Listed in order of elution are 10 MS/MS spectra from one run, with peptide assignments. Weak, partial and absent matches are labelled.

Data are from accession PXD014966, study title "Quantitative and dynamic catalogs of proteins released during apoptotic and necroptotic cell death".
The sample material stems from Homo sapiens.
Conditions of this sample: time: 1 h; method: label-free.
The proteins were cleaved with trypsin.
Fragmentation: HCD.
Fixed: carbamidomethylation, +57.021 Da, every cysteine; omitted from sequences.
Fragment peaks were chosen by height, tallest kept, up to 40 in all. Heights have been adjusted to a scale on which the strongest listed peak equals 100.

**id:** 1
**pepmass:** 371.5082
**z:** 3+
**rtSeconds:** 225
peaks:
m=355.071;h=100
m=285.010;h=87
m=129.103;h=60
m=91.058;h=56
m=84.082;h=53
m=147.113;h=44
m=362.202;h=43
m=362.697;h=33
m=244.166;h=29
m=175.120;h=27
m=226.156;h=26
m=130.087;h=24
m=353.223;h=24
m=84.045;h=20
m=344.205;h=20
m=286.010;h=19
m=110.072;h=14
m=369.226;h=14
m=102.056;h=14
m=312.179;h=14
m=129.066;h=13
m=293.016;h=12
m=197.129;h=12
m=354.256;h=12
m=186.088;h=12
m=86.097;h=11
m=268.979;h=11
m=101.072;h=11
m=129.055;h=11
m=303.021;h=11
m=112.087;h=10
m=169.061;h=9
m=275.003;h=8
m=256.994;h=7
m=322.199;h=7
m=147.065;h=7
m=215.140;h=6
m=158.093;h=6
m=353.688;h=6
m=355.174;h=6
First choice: GQSQTSPDHR (fairly confident, 90%)
Marked peaks:
mz,ion
84.045,immonium Q-NH3
101.072,immonium Q
110.072,immonium H
112.087,immonium R-NH3
158.093,a2
169.061,b2-NH3
175.120,y1
186.088,b2
312.179,y2

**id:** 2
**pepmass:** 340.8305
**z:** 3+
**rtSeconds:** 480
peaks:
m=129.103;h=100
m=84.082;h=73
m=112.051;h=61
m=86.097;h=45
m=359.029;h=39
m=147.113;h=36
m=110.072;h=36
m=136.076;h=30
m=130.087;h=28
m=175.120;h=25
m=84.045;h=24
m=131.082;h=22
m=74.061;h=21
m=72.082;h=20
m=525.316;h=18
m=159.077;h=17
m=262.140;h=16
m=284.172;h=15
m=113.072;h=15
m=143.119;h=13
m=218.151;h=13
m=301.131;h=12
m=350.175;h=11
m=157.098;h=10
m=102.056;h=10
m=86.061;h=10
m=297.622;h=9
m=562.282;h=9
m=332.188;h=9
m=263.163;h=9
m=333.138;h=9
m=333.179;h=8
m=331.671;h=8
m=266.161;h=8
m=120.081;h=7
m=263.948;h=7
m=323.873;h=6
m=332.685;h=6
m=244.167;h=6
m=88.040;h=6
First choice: GTYHTNEAK (confident, 99%)
Marked peaks:
mz,ion
74.061,y1²⁺
84.045,immonium E-H2O
84.082,immonium K-NH3
102.056,immonium E
110.072,immonium H
129.103,y1-H2O
130.087,y1-NH3
131.082,a2
136.076,immonium Y
147.113,y1
159.077,b2
218.151,y2
350.175,y6²⁺
562.282,y5

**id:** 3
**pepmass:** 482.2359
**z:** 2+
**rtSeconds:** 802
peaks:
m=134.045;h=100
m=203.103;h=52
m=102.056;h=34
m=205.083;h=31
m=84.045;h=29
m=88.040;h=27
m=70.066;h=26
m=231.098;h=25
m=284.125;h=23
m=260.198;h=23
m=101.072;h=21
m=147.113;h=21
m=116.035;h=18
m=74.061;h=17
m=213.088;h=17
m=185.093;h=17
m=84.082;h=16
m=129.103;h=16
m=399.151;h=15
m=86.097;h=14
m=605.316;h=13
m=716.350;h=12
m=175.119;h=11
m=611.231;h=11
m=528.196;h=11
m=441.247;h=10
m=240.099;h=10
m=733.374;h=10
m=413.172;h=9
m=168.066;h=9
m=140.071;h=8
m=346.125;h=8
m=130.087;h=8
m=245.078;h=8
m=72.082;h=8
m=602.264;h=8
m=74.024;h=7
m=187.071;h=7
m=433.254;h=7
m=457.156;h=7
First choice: TEQTEDLK (confident, 99%)
Marked peaks:
mz,ion
74.061,a1
84.045,immonium E-H2O
84.082,immonium K-NH3
86.097,immonium L/I
88.040,immonium D
101.072,immonium Q
102.056,immonium E
129.103,y1-H2O
130.087,y1-NH3
147.113,y1
203.103,a2
213.088,b2-H2O
231.098,b2
260.198,y2
346.125,int(TED)
605.316,y5
716.350,y6-NH3
733.374,y6

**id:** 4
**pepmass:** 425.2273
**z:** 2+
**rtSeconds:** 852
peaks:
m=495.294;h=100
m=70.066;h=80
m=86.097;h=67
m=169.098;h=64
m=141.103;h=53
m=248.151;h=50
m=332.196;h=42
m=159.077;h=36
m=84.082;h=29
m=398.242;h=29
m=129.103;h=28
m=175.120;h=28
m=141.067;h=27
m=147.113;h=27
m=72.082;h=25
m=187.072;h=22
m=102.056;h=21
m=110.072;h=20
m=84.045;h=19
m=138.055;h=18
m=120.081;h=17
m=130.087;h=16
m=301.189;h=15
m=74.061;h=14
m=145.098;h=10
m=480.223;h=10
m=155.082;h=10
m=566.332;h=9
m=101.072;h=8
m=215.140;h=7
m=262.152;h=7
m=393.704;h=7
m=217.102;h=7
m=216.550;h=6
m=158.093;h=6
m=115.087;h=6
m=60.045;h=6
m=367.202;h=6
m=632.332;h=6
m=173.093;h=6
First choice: GEPAPPPGK (confident, 99%)
Marked peaks:
mz,ion
70.066,immonium P
84.045,immonium E-H2O
84.082,immonium K-NH3
102.056,immonium E
129.103,y1-H2O
130.087,y1-NH3
141.103,int(PA-CO)
147.113,y1
155.082,int(PG)
159.077,a2
169.098,int(PA)
187.072,b2
248.151,y5²⁺
301.189,y3
332.196,y7²⁺
398.242,y4
495.294,y5
566.332,y6

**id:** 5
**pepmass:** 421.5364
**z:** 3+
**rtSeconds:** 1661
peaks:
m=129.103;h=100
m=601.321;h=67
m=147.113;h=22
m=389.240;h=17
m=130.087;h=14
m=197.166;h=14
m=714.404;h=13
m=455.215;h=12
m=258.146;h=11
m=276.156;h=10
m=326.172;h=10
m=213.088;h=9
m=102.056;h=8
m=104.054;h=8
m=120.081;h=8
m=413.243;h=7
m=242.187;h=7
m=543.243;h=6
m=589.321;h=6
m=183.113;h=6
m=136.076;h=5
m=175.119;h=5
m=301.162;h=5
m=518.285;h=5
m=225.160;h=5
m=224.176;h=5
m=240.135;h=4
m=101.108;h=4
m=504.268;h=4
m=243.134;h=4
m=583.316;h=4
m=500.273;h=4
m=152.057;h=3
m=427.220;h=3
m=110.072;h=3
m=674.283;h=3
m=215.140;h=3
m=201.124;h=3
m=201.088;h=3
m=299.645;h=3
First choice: SDKPDMAEIEK (confident, 99%)
Marked peaks:
mz,ion
101.108,immonium K
102.056,immonium E
104.054,immonium M
129.103,y1-H2O
130.087,y1-NH3
147.113,y1
258.146,y2-H2O
276.156,y2
389.240,y3
500.273,y4-H2O
518.285,y4
543.243,b5
589.321,y5
674.283,b6

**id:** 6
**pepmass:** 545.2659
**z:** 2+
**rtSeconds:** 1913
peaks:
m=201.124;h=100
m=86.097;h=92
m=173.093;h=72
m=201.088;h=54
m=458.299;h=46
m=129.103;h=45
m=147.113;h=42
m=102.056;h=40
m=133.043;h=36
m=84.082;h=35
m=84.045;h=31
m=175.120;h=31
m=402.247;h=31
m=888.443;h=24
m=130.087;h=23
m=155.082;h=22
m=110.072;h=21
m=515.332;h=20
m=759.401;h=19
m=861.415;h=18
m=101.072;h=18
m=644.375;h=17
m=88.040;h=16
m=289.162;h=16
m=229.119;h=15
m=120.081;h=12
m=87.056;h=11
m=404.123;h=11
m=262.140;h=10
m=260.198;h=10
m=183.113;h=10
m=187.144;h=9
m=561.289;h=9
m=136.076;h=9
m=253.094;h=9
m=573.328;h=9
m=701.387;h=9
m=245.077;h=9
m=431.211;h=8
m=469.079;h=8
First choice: DLCQDPTIK (confident, 99%)
Marked peaks:
mz,ion
84.045,immonium Q-NH3
84.082,immonium K-NH3
86.097,immonium L/I
88.040,a1
101.072,immonium Q
129.103,y1-H2O
130.087,y1-NH3
133.043,immonium C(cam)
147.113,y1
201.124,a2
229.119,b2
260.198,y2
404.123,int(CQD)
431.211,y7²⁺
458.299,y4
573.328,y5
701.387,y6
861.415,y7

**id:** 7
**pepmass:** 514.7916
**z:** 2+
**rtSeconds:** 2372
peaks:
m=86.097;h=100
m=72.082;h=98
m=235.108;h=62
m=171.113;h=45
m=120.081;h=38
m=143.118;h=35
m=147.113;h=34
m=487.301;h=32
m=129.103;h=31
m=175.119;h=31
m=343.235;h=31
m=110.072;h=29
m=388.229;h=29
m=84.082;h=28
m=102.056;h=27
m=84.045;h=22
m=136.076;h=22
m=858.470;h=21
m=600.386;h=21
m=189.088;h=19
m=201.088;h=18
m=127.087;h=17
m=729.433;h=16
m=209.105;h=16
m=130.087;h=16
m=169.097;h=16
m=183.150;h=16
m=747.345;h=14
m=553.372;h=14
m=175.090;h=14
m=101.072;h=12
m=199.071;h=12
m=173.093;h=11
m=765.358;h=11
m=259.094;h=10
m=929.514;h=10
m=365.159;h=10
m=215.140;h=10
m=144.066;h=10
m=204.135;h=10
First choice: VAEELVAAAR (confident, 99%)
Marked peaks:
mz,ion
72.082,immonium V
84.045,immonium E-H2O
86.097,immonium L/I
102.056,immonium E
143.118,a2
171.113,b2
173.093,int(AE-CO)
175.119,y1
201.088,int(AE)
259.094,int(EE)
388.229,y4
487.301,y5
600.386,y6
729.433,y7
858.470,y8
929.514,y9

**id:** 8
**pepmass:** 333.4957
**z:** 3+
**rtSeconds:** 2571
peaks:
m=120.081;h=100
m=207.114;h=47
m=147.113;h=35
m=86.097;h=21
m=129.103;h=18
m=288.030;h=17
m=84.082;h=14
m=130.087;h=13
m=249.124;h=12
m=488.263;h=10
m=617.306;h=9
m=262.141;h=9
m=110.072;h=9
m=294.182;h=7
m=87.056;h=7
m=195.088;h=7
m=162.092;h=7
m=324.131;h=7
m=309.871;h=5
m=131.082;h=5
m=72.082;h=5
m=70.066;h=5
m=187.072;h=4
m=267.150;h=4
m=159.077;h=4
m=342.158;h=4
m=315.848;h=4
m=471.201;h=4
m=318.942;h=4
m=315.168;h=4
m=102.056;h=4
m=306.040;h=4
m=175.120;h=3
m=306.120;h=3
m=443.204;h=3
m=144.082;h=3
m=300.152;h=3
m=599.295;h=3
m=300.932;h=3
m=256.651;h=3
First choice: SFFEGHFK (confident, 99%)
Marked peaks:
mz,ion
84.082,immonium K-NH3
102.056,immonium E
110.072,immonium H
120.081,immonium F
129.103,y1-H2O
130.087,y1-NH3
147.113,y1
159.077,int(EG-CO)
187.072,int(EG)
195.088,int(GH)
207.114,a2
294.182,y2
300.152,y5-H2O²⁺
306.120,int(EGH-H2O)
324.131,int(EGH)
342.158,int(GHF)
471.201,int(FEGH)
488.263,y4
599.295,y5-H2O
617.306,y5

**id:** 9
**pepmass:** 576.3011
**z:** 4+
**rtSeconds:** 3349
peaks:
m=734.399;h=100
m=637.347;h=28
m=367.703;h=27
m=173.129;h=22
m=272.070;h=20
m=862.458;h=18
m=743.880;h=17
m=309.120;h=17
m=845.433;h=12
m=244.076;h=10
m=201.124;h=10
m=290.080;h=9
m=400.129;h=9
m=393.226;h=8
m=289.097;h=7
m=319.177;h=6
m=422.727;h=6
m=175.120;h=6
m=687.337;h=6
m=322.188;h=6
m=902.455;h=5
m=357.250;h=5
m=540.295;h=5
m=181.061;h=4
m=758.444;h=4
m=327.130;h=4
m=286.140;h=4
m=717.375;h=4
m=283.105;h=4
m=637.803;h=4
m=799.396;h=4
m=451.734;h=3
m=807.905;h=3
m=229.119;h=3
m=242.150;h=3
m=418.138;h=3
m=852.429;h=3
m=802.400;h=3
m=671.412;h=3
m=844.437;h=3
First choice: TVDLGLTGNHGVVHPSLADSANK (tentative, 60%)
Marked peaks:
mz,ion
173.129,a2
201.124,b2
451.734,y9²⁺
852.429,y17²⁺
902.455,y9
Probable second peptide in the scan: ECQPPFAFR (2+, m/z 576.27): y1 175.120, b2 290.080, y2 322.188, y3 393.226, b3 418.138, y4 540.295, y5 637.347, y6 734.399, y7 862.458

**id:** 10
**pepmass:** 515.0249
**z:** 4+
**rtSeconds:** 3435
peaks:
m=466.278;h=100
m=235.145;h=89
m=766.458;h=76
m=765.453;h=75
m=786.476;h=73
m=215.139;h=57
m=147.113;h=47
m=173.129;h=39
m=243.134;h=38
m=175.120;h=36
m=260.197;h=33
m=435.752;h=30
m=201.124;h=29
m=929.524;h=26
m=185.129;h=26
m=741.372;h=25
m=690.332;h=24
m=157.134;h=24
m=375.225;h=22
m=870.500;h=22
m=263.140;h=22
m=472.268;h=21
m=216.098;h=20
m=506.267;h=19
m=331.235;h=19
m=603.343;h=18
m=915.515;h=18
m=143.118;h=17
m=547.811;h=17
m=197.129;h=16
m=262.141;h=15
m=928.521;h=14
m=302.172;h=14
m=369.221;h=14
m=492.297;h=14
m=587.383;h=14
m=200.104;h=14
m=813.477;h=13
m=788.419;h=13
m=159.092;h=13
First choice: LASQGDSISSQLGPIHPPPR (fairly confident, 90%)
Marked peaks:
mz,ion
157.134,a2
175.120,y1
185.129,b2
302.172,y5²⁺
369.221,y3
435.752,y8²⁺
466.278,y4
492.297,y9²⁺
547.811,y10-NH3²⁺
603.343,y5
813.477,y7
870.500,y8